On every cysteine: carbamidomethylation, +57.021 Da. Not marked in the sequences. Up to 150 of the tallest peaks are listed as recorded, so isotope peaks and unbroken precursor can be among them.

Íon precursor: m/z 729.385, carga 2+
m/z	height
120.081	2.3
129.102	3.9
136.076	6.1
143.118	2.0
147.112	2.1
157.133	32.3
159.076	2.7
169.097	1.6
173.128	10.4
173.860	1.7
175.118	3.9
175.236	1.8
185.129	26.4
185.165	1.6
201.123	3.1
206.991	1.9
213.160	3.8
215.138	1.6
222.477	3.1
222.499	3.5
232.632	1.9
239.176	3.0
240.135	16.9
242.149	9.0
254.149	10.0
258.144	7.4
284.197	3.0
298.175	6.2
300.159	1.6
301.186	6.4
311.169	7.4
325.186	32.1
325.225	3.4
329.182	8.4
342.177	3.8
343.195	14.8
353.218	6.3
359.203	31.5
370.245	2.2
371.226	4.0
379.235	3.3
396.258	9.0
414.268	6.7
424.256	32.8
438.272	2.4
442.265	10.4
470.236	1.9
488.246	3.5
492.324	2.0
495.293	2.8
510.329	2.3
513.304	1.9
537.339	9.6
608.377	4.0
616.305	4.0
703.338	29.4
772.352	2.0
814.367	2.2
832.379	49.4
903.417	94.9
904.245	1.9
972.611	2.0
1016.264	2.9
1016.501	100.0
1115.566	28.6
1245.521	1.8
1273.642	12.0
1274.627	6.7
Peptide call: ALGTVLAESQEPSR (0.99)
Formula: C61H104N18O23
Share of listed intensity explained: 82%
Bonds covered: 11 of 13
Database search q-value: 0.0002
Precursor neutral mass: 1456.755 Da
Order not shown by the fragments: A1-L2, P12-S13
Assigned peaks: 175.118 = y1 +R | 359.203 = y3 +PS | 488.246 = y4 +E | 616.305 = y5 +Q | 703.338 = y6 +S | 832.379 = y7 +E | 903.417 = y8 +A | 1016.501 = y9 +L | 1115.566 = y10 +V | 1273.642 = y12 +GT | 185.129 = b2 +AL | 242.149 = b3 +G | 343.195 = b4 +T | 442.265 = b5 +V | 342.177 = y3-17 | 470.236 = y4-18 | 814.367 = y7-18 | 325.186 = b4-18 | 424.256 = b5-18 | 537.339 = b6-18 | 608.377 = b7-18 | 157.133 = a2 | 414.268 = a5 | 159.076 = int GT | 173.128 = int TV-28 | 185.165 = int VL-28 | 201.123 = int TV | 213.160 = int VL | 240.135 = int GTV-18 | 258.144 = int GTV | 284.197 = int VLA | 371.226 = int LGTV

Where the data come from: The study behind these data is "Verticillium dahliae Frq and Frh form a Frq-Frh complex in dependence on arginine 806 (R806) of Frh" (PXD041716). The biological source of the sample is Verticillium dahliae JR2. The sample: strain: JR2; material: mycelium; medium: simulated xylem medium; time: 2 days; extract: GFP pull-down eluate. The protease here was trypsin. Instrument used: Q Exactive HF. Peaks come from MaxQuant's processed lists, in which most multiply charged fragments are given as 1+.